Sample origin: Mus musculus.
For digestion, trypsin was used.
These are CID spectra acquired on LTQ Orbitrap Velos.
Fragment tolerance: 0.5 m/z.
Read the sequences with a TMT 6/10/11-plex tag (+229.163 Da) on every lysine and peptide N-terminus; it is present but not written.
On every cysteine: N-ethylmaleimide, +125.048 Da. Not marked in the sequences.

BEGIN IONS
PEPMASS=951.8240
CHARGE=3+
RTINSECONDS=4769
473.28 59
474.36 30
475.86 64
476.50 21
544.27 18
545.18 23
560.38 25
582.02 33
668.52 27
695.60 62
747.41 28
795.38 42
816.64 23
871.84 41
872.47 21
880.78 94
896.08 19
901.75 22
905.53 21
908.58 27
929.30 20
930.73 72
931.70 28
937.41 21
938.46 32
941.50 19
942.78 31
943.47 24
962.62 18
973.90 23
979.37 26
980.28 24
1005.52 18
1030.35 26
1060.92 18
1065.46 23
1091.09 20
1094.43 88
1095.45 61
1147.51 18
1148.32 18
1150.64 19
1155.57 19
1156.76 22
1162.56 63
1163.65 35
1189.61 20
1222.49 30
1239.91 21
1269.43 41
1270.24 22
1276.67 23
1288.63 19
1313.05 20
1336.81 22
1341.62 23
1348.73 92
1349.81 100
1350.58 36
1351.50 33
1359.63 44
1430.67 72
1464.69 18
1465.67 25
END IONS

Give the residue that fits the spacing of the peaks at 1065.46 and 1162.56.
The two peaks differ by 97.10; this matches proline (P), residue mass 97.05.

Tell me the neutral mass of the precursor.
By the relation M = (m/z − 1.00728) × 3, M is 2852.450 Da.

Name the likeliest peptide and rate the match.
{"SCYSLADQLELNPDFSRPSK": "high, 99%"}

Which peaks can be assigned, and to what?
y3: 560.38
y6 2+: 475.86
y7: 1065.46
y8: 1162.56
y8 2+: 582.02
y9: 1276.67
y10 2+: 695.60
y12 2+: 816.64
y13 2+: 880.78
y14 2+: 938.46
y15 2+: 973.90
y16 2+: 1030.35
y18 2+: 1155.57
y19 2+: 1269.43
b2: 545.18
b4: 795.38
b5: 908.58
b6: 979.37
b7: 1094.43
b8: 1222.49
b10: 1464.69
b17 2+: 1147.51
b19 2+: 1239.91
b14-H2O 2+: 943.47
b7 13C: 1095.45
y8 13C: 1163.65

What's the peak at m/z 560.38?
The identity of the m/z 560.38 peak is y3: the last 3 residues (PSK), charge 1+.